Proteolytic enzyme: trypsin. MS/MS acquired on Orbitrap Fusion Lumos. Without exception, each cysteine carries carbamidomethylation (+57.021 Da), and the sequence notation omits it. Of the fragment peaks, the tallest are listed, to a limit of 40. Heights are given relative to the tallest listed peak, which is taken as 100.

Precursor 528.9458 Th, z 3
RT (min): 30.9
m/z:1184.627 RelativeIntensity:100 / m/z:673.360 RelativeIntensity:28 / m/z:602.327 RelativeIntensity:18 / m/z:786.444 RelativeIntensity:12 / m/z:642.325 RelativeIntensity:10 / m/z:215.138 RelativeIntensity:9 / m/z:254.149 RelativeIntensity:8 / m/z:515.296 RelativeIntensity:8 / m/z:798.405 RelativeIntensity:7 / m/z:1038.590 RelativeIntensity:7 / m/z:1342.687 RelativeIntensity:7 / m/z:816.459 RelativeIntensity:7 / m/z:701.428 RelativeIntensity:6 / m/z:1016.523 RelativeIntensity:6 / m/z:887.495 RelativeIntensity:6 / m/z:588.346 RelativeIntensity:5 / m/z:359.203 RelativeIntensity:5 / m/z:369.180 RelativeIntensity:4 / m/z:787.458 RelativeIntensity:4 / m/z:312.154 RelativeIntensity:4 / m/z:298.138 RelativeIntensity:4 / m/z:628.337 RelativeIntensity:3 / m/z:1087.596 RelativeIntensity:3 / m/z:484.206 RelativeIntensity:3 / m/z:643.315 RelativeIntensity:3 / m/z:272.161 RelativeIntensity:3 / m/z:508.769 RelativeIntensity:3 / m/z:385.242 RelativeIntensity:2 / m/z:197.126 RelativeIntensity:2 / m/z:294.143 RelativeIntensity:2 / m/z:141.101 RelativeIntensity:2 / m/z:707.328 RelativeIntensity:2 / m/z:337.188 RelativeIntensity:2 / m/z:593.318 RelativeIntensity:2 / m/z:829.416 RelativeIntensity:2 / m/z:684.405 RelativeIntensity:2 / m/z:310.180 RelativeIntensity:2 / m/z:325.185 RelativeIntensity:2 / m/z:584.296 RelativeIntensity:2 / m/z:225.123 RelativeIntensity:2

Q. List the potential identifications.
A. {"ELSAPAEADLGEVKR": "99%"}

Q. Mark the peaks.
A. {"1184.63": "y11", "215.14": "a2", "254.15": "int(LSA-H2O)", "1342.69": "y13", "816.46": "y7", "701.43": "y6", "1016.52": "y9", "887.50": "y8", "588.35": "y5", "312.15": "b3-H2O", "298.14": "int(PAE)", "628.34": "y12++", "484.21": "int(PAEAD)", "272.16": "int(LSA)", "508.77": "y9++", "684.41": "y6-NH3", "584.30": "y11-NH3++", "225.12": "b2-H2O"}

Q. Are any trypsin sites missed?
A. 1 found, after K14.

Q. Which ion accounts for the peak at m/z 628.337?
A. The annotation at m/z 628.337 is y12++, which stands for the last 12 residues (APAEADLGEVKR), charge 2+.

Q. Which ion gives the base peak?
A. At m/z 1184.627: y11, corresponding to the last 11 residues (PAEADLGEVKR), charge 1+.

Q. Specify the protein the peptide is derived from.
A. Thioredoxin domain-containing protein 5 homolog (prtp, Q9VYV3), residues 143 to 157.